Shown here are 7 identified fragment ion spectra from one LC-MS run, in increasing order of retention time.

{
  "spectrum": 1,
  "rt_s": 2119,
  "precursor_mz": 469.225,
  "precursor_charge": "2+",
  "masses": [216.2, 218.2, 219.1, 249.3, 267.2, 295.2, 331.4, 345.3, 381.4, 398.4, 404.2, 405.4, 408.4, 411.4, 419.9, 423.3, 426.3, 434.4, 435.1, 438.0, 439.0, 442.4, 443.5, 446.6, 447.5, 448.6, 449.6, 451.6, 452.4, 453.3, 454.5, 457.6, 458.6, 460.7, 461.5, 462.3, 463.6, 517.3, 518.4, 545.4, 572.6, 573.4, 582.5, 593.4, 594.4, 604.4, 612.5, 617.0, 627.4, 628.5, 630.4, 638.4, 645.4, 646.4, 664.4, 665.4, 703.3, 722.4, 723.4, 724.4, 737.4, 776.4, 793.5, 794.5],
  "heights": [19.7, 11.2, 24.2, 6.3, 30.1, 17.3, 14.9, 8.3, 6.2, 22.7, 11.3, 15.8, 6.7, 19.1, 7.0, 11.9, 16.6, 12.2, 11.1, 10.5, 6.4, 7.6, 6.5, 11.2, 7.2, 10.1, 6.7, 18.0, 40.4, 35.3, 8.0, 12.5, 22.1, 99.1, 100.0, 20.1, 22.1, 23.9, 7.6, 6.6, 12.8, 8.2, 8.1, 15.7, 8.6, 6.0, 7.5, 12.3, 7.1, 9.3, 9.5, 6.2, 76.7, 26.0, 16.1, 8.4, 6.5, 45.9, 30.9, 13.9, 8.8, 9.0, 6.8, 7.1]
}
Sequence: TNEMMIAK, good
Elemental formula: C38H68N10O13S2 | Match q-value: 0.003 | Order taken from the database: T1-N2, A7-K8
Assigned peaks: [(216.2, "b2"), (218.2, "y2"), (331.4, "y3"), (345.3, "b3"), (460.7, "p-H2O++"), (462.3, "y4"), (593.4, "y5"), (703.3, "b6-NH3"), (722.4, "y6")]

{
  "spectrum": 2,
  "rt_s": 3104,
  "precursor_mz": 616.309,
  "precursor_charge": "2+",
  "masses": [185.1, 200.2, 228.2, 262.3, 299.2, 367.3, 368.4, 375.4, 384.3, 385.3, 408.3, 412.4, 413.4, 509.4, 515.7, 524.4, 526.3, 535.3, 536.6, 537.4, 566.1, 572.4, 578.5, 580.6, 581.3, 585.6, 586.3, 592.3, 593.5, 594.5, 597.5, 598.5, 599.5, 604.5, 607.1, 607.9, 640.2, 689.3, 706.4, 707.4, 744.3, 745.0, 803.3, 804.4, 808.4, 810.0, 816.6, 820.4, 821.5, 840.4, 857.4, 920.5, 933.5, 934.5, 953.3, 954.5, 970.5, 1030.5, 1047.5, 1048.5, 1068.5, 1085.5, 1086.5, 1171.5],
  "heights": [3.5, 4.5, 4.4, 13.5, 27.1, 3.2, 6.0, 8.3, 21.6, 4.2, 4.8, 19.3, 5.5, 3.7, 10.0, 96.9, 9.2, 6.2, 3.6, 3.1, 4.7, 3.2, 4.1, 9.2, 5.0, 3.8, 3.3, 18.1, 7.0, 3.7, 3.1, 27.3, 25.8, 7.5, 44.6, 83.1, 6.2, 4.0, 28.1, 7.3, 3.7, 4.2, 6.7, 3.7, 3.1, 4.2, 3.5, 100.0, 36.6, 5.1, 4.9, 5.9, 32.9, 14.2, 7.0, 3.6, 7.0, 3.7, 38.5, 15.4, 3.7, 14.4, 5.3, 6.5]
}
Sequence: ALNINNGC[+57.0215]LDK, firm
Elemental formula: C50H86N16O18S | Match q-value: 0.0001 | Order taken from the database: A1-L2
Assigned peaks: [(185.1, "b2"), (262.3, "y2"), (299.2, "b3"), (375.4, "y3"), (384.3, "a4"), (412.4, "b4"), (413.4, "b4 13C"), (524.4, "y9++"), (526.3, "b5"), (535.3, "y4"), (592.3, "y5"), (593.5, "y5 13C"), (607.1, "p-H2O++"), (640.2, "b6"), (689.3, "y6-NH3"), (706.4, "y6"), (707.4, "y6 13C"), (803.3, "y7-NH3"), (804.4, "y7-NH3 13C"), (820.4, "y7"), (821.5, "y7 13C"), (840.4, "b8-NH3"), (857.4, "b8"), (933.5, "y8"), (934.5, "y8 13C"), (970.5, "b9"), (1030.5, "y9-NH3"), (1047.5, "y9"), (1048.5, "y9 13C"), (1068.5, "b10-NH3"), (1085.5, "b10"), (1086.5, "b10 13C")]

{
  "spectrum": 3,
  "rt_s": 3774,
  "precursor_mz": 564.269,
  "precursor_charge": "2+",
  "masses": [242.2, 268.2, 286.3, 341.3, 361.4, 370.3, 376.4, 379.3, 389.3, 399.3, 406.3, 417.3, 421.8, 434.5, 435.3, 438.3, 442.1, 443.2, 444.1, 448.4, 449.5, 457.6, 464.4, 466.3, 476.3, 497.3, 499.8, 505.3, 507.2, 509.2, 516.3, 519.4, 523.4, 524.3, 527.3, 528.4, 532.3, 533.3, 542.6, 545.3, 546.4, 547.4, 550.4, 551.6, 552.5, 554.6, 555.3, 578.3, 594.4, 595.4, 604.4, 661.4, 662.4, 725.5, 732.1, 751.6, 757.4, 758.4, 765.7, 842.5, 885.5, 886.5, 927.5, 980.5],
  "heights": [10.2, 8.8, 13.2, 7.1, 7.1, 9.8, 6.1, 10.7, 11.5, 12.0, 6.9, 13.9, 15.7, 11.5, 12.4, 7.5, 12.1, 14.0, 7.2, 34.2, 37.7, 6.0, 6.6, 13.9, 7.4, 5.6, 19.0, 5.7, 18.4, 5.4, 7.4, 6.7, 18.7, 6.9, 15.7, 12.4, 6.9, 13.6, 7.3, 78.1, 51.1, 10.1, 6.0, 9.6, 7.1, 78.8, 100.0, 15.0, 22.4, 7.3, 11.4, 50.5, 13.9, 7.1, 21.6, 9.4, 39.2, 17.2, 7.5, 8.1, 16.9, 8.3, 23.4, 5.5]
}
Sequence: SLSDFATSSGR, good
Elemental formula: C46H74N14O19 | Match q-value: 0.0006 | Order taken from the database: S1-L2, S3-D4, S8-R11
Assigned peaks: [(406.3, "y4"), (464.4, "y9++"), (507.2, "y5"), (532.3, "b5-H2O"), (550.4, "b5"), (555.3, "p-H2O++"), (578.3, "y6"), (725.5, "y7"), (927.5, "y9")]

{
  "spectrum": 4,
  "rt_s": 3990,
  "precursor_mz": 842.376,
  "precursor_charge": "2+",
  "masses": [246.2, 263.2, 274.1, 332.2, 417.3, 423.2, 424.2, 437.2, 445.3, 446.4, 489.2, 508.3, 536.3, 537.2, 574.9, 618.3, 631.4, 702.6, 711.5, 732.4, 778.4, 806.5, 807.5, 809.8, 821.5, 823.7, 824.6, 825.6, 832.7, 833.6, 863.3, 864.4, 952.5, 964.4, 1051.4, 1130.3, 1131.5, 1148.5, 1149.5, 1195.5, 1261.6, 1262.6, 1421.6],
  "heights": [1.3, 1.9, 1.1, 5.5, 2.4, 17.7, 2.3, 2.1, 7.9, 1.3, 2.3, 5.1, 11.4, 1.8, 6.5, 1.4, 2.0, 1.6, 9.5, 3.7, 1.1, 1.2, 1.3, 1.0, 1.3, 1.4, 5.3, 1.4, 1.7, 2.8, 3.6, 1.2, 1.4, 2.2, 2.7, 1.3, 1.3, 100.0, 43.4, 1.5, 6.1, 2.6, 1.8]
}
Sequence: YVC[+57.0215]IPSTMNEGQER, firm
Elemental formula: C69H110N20O25S2 | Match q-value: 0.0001 | Order taken from the database: Y1-V2, G11-R14
Assigned peaks: [(263.2, "b2"), (423.2, "b3"), (424.2, "b3 13C"), (489.2, "y4"), (508.3, "a4"), (536.3, "b4"), (537.2, "b4 13C"), (574.9, "y10++"), (618.3, "y5"), (631.4, "y11++"), (711.5, "y12++"), (732.4, "y6"), (833.6, "p-H2O++"), (863.3, "y7"), (864.4, "y7 13C"), (952.5, "b8"), (964.4, "y8"), (1051.4, "y9"), (1148.5, "y10"), (1149.5, "y10 13C"), (1261.6, "y11"), (1262.6, "y11 13C")]

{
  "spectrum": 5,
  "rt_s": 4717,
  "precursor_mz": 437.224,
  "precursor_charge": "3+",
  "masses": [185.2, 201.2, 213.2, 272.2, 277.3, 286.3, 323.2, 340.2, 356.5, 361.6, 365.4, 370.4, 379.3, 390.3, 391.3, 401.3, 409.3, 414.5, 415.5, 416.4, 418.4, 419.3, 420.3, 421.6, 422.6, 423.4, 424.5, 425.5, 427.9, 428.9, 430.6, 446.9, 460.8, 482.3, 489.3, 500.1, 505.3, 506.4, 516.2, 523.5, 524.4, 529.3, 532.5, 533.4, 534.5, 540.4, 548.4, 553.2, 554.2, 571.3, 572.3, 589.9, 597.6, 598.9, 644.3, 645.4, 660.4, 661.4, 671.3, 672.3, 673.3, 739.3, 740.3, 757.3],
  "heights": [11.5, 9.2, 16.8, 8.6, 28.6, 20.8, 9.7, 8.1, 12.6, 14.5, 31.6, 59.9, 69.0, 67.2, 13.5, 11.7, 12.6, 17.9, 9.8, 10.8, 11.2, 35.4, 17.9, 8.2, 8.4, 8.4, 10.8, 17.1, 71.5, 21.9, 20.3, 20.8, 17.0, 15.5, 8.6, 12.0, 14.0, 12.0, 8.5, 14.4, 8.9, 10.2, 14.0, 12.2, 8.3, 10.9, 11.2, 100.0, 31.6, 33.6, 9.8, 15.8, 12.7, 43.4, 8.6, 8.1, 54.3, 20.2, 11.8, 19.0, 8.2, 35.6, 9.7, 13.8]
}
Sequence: LKEAEWYWGK, firm
Elemental formula: C64H88N14O16 | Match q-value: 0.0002 | Order taken from the database: K2-E5, W8-K10
Assigned peaks: [(277.3, "y4++ or b5-H2O++"), (286.3, "b5++"), (370.4, "y5++"), (379.3, "b6++"), (390.3, "y3"), (391.3, "y3 13C"), (460.8, "b7++"), (553.2, "y4"), (554.2, "y4 13C"), (571.3, "b5"), (572.3, "b5 13C"), (598.9, "y9++"), (739.3, "y5"), (740.3, "y5 13C"), (757.3, "b6")]

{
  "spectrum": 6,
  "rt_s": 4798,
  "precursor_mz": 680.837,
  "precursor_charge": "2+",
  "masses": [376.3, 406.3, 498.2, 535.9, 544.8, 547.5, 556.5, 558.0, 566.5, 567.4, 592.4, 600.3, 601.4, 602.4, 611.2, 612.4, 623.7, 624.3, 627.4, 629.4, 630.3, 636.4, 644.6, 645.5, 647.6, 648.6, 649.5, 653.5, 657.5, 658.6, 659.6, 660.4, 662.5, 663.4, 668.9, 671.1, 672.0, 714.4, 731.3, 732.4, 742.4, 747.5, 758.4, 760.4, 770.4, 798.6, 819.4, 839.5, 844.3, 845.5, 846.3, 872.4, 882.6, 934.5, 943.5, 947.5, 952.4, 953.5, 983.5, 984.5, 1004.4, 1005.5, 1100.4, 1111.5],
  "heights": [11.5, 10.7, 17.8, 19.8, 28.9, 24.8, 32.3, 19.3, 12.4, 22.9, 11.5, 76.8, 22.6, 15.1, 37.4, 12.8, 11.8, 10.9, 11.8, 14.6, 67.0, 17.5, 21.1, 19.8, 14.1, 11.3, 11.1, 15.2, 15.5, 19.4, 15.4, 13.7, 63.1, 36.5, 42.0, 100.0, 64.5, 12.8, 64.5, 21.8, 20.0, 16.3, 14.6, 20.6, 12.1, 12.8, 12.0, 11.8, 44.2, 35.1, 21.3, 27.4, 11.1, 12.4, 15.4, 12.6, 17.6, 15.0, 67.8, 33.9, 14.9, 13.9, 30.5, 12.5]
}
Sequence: IFDLNQPEADAK, good
Elemental formula: C60H93N15O21 | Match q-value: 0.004 | Order taken from the database: P7-K12
Assigned peaks: [(376.3, "b3"), (624.3, "y11++"), (630.3, "y6"), (714.4, "b6-NH3"), (731.3, "b6"), (732.4, "b6 13C"), (758.4, "y7"), (872.4, "y8"), (1100.4, "y10")]

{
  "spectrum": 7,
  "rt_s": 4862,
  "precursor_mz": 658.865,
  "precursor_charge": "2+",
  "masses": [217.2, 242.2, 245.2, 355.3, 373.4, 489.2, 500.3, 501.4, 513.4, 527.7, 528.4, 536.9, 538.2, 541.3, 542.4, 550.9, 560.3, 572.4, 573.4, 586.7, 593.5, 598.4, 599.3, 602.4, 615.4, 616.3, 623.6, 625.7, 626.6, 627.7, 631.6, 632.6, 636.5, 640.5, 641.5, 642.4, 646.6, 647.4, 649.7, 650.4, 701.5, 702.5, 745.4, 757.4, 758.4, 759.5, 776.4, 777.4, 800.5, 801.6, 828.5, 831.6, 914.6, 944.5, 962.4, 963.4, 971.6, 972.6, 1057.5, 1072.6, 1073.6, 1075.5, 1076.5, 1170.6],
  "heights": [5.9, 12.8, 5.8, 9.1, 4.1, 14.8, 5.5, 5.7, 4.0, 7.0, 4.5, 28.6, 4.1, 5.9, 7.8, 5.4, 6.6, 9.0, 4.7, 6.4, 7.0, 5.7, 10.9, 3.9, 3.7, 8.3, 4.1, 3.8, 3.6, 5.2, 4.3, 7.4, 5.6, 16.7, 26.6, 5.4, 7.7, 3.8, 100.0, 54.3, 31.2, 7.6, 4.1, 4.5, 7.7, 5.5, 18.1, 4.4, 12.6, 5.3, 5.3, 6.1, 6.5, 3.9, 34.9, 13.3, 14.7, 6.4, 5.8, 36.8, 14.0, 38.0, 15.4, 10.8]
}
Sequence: MLTGNVEAQLIK, firm
Elemental formula: C57H101N15O18S | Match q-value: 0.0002 | Order taken from the database: none
Assigned peaks: [(217.2, "a2"), (242.2, "y2-H2O"), (245.2, "b2"), (355.3, "y3-H2O"), (373.4, "y3"), (489.2, "a5"), (500.3, "b5-NH3"), (501.4, "y4"), (536.9, "y10++"), (572.4, "y5"), (593.5, "y11++"), (598.4, "b6-H2O"), (599.3, "b6-NH3"), (616.3, "b6"), (649.7, "p-H2O++"), (701.5, "y6"), (702.5, "y6 13C"), (745.4, "b7"), (800.5, "y7"), (801.6, "y7 13C"), (914.6, "y8"), (944.5, "b9"), (971.6, "y9"), (972.6, "y9 13C"), (1057.5, "b10"), (1072.6, "y10"), (1073.6, "y10 13C"), (1170.6, "b11")]

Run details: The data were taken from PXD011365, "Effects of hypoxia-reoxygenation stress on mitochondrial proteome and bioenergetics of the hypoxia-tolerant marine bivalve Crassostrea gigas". Sample organism: Magallana gigas. Sample conditions: material: gill mitochondria; extract: phosphoprotein-enriched mitochondrial proteins. Proteins were cut into peptides with trypsin. Ion dissociation was performed by CID. Fragment m/z values are accurate only to about 0.5.